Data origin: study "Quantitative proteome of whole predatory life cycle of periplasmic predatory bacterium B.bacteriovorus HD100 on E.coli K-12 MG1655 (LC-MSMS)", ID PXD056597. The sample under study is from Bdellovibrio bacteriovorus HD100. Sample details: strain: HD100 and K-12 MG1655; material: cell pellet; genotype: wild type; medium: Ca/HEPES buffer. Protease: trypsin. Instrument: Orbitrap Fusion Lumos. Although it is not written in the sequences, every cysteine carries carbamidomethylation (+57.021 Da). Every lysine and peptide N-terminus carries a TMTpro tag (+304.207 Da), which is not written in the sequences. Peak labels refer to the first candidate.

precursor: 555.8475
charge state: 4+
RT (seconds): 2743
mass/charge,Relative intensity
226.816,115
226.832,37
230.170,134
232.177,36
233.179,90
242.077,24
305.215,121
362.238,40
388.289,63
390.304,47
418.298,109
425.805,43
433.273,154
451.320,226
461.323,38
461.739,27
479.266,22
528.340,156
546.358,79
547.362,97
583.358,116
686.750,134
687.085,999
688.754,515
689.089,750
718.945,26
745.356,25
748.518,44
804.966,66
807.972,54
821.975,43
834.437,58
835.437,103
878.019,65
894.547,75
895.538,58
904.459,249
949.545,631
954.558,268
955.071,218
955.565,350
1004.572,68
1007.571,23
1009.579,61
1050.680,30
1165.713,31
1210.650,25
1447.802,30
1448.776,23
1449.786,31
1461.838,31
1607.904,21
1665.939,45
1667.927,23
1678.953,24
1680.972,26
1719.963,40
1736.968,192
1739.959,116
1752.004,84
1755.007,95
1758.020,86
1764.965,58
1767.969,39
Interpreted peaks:
m/z 451.32: y(1) +K
m/z 528.34: y(4)²⁺ +KGD
m/z 418.30: b(1) +L
m/z 425.81: b(2)²⁺ +K
m/z 461.32: b(3)²⁺ +A
m/z 1050.68: b(4) +E
m/z 1165.71: b(5) +D
m/z 583.36: b(5)²⁺
m/z 390.30: a(1)
m/z 305.22: intact tag
Match: LKAEDKGDK
Certainty: 90%
Mods: only the fixed ones
Calculated mass: 2219.3632 Da
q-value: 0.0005
Order not fixed by the main ion series: K6-D8